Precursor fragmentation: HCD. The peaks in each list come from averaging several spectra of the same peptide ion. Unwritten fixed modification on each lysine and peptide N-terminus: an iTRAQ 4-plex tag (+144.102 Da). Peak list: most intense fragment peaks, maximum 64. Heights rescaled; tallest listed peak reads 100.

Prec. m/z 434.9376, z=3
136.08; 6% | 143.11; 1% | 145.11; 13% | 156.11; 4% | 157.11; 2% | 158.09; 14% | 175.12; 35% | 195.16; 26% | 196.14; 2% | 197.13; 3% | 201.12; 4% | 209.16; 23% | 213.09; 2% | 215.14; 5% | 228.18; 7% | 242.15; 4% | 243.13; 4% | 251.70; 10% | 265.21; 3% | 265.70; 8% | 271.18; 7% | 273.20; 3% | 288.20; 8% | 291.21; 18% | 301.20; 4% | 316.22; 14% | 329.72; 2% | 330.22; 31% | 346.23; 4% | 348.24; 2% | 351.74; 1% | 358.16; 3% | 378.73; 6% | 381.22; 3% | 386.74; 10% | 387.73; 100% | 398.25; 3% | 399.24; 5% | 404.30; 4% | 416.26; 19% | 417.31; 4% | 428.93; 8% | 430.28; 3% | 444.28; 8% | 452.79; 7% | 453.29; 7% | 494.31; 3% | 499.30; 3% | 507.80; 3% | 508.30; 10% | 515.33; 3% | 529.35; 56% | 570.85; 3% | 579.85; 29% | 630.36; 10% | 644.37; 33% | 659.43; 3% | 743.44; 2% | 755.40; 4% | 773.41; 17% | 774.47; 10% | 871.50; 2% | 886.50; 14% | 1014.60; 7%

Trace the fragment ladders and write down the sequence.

The precursor ion (m/z 434.9376, charge 3+) has a neutral mass of 1301.791 Da.

y series, C-terminal residue first, counted from water plus a proton (19.018):
y1 175.12: +156.10 = R
y2 288.20: +113.08 = L/I
y3 416.26: +128.06 = Q
y4 529.35: +113.09 = L/I
y5 644.37: +115.02 = D
y6 773.41: +129.04 = E
y7 886.50: +113.09 = L/I
Gap between the last y ion and the whole peptide (MH+): 416.30 = K(+144.10) with the terminal +144.10

b series | from N-terminus | start H+ (1.007):
b1 417.31: +416.30 = K(+144.10) with the terminal +144.10
b3 659.43: +242.12 = possibly E + L/I, or N + Q (order not shown)
b4 774.47: +115.04 = D

The matched sequence, KIEDIQIR, has a theoretical mass of 1301.791 Da. Telling L from I takes more than these masses.

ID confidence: very high, 99%
Matched peaks:
387.73 b4++
529.35 y4
175.12 y1
644.37 y5
330.22 b3++
209.16 b1++
416.26 y3
773.41 y6
886.50 y7
158.09 y1-NH3
145.11 whole tag
508.30 b6++
774.47 b4
444.28 b5++
428.93 parent-H2O+++
265.70 b2++
288.20 y2
271.18 y2-NH3
378.73 b4-H2O++
399.24 y3-NH3
215.14 int. IE-CO
755.40 y6-H2O
243.13 int. IE
417.31 b1
242.15 int. IQ
398.25 y3-H2O
659.43 b3
499.30 b6-H2O++
358.16 int. IED
157.11 y1-H2O